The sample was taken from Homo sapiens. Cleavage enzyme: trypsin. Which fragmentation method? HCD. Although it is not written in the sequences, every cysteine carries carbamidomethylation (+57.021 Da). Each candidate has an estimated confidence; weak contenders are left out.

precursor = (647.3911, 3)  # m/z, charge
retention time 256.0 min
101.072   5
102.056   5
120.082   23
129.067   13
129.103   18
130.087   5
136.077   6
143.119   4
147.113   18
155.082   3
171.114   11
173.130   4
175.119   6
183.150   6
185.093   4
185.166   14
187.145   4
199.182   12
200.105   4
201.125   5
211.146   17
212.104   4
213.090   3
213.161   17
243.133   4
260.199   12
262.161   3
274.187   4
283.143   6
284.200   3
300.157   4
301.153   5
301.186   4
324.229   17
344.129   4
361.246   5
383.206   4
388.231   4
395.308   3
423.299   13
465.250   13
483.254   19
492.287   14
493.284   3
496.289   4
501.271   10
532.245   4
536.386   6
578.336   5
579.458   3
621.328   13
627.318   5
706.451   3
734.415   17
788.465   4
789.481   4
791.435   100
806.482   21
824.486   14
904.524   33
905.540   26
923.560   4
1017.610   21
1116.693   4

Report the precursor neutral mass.
It comes to 1939.151 Da, via (m/z − 1.00728) × 3.

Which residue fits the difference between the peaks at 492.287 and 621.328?
Subtraction gives 129.041, which matches the residue mass of glutamate (E) (129.043).

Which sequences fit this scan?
{"AGATTVPLLVLLGLEMTLK": 0.99}

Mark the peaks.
[(101.072, "a_2"), (102.056, "imm E"), (129.067, "b_2"), (129.103, "y_1-H2O"), (130.087, "y_1-NH3"), (143.119, "LG-CO internal"), (147.113, "y_1"), (171.114, "LG internal"), (173.130, "TV-CO internal"), (183.150, "PL-CO internal"), (185.166, "LV-CO internal"), (200.105, "b_3"), (201.125, "TV internal"), (211.146, "PL internal"), (213.161, "LV internal"), (243.133, "LE internal"), (260.199, "y_2"), (283.143, "b_4-H2O"), (284.200, "LLG internal"), (300.157, "GLE internal"), (301.153, "b_4"), (324.229, "PLL internal"), (361.246, "y_3"), (423.299, "VPLL internal"), (483.254, "b_6-H2O"), (492.287, "y_4"), (501.271, "b_6"), (536.386, "PLLVL internal"), (621.328, "y_5"), (734.415, "y_6"), (791.435, "y_7"), (806.482, "b_9-H2O"), (824.486, "b_9"), (904.524, "y_8"), (905.540, "b_10-H2O"), (923.560, "b_10"), (1017.610, "y_9")]

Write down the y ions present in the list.
y1, y2, y3, y4, y5, y6, y7, y8 and y9.

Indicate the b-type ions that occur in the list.
b2, b3, b4, b6, b9 and b10.

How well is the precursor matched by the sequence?
Against the calculated m/z of 647.3882, the error is +4.5 ppm.

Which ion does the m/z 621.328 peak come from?
Ion: y_5. m/z: 621.328. Corresponds to the last 5 residues (EMTLK), charge 1+.